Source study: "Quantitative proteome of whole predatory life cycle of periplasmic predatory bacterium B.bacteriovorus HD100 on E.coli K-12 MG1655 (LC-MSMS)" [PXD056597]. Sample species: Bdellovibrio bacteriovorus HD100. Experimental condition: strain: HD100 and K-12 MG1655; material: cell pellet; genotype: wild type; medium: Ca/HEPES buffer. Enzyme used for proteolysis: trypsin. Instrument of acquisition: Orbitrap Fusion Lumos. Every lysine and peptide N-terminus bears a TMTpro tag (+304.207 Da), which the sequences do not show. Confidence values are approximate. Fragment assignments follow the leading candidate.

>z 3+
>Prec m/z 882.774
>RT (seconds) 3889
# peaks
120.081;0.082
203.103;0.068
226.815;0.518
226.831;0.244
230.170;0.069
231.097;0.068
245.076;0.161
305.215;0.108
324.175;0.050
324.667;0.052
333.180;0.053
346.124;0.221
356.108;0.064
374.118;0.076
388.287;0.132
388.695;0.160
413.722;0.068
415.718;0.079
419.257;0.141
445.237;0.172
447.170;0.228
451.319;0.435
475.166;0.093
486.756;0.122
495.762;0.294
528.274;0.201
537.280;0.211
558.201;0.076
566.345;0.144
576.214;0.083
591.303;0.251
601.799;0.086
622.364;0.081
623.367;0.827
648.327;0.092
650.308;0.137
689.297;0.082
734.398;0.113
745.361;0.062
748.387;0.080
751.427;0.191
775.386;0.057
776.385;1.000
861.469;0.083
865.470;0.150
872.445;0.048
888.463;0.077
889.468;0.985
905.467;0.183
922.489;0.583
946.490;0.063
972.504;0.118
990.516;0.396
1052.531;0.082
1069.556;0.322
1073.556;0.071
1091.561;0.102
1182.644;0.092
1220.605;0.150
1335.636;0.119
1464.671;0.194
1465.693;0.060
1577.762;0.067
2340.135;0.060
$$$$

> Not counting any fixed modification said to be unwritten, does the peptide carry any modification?
No.

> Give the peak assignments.
120.081: imm. F, 203.103: TT internal, 231.097: TE internal, 245.076: ED internal, 305.215: cleaved tag, 346.124: TED internal, 356.108: EDE-H2O internal, 374.118: EDE internal, 419.257: b1+, 447.170: TTED internal, 451.319: y1+, 475.166: TEDE internal, 566.345: y2+, 591.303: b3+, 623.367: y3+, 648.327: b4+, 734.398: y4-NH3+, 748.387: a5+, 751.427: y4+, 776.385: b5+, 861.469: a6+, 865.470: y5+, 872.445: b6-NH3+, 889.468: b6+, 905.467: y6-NH3+, 922.489: y6+, 972.504: b7-H2O+, 990.516: b7+, 1052.531: y7-NH3+, 1069.556: y7+, 1073.556: b8-H2O+, 1091.561: b8+, 1182.644: y8+, 1220.605: b9+, 1335.636: b10+, 1464.671: b11+, 1577.762: b12+

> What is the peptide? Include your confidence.
NGDGQITTEDELFGNQGDK
P(correct): 0.99

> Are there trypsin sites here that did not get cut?
No missed sites.

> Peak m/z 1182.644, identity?
The m/z 1182.644 peak is y8+, meaning the last 8 residues (LFGNQGDK), charge 1+.